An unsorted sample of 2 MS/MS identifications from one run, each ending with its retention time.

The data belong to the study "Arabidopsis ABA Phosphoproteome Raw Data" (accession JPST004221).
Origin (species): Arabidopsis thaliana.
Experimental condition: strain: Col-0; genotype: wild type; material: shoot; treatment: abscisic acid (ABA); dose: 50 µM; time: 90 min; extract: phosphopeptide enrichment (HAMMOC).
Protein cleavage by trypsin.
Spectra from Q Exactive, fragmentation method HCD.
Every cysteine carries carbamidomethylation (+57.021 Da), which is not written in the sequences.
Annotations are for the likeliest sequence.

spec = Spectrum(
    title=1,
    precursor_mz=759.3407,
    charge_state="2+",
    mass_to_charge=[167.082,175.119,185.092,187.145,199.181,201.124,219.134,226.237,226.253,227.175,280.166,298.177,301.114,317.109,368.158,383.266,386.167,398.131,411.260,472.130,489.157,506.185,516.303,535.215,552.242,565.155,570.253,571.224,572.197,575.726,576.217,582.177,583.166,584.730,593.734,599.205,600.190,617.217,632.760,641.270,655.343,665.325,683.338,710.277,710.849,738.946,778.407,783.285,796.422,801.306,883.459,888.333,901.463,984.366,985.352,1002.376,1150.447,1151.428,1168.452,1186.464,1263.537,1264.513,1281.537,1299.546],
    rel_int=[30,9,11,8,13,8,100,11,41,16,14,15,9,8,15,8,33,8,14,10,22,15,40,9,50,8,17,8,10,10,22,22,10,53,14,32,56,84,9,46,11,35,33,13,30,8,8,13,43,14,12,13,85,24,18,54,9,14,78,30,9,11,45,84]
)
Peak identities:
* 219.134 = y2
* 516.303 = y5
* 901.463 = y9
* 317.109 = b3
* 489.157 = b5
* 617.217 = b6
* 801.306 = b8
* 888.333 = b9
* 1002.376 = b10
* 1186.464 = b12
* 1299.546 = b13
* 201.124 = y2-H2O
* 883.459 = y9-H2O
* 472.130 = b5-NH3
* 599.205 = b6-H2O
* 600.190 = b6-NH3
* 783.285 = b8-H2O
* 984.366 = b10-H2O
* 985.352 = b10-NH3
* 1168.452 = b12-H2O
* 1281.537 = b13-H2O
* 167.082 = int(PS-H2O)
* 185.092 = int(PS)
* 199.181 = int(LI-CO)
* 227.175 = int(LI)
* 280.166 = int(PSL-H2O)
* 298.177 = int(PSL)
* 301.114 = int(N(deam)GQ)
* 386.167 = int(PSSN)
* 411.260 = int(PSLI)
* 570.253 = int(PSSNPS)
Proposed peptide: DSNN(deam)GQPSSNPSLIS - 85% / DSN(deam)NGQPSSNPSLIS - 10%
RT: 50.4 min

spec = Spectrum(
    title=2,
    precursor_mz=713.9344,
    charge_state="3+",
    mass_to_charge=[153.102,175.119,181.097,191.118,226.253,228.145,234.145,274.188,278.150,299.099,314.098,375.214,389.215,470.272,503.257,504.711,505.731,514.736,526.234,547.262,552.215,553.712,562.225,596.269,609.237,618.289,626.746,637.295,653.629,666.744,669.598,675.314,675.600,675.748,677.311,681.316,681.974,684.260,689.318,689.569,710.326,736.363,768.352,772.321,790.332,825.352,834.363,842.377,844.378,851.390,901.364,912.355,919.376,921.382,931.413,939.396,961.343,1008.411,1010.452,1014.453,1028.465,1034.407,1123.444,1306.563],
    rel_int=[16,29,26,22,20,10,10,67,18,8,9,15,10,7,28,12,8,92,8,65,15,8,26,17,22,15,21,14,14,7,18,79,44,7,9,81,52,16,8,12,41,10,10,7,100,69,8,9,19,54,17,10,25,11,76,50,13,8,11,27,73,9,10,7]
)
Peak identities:
* 175.119 = y1
* 274.188 = y2
* 389.215 = y3
* 503.257 = y4
* 618.289 = y5
* 790.332 = y7
* 919.376 = y8
* 1034.407 = y9
* 228.145 = b2
* 375.214 = b3
* 547.262 = b5
* 710.326 = b6
* 825.352 = b7
* 939.396 = b8
* 772.321 = y7-H2O
* 901.364 = y8-H2O
* 552.215 = y10-H3PO4^2+
* 609.237 = y11-H3PO4^2+
* 666.744 = y12-H3PO4^2+
* 921.382 = b8-H2O
* 1008.411 = b9-H3PO4
* 504.711 = b9-H3PO4^2+
* 1123.444 = b10-H3PO4
* 562.225 = b10-H3PO4^2+
* 626.746 = b11-H3PO4^2+
* 684.260 = b12-H3PO4^2+
Proposed peptide: RAFGDYDNS(ph)DEDGDNDVR - 99%
RT: 38.8 min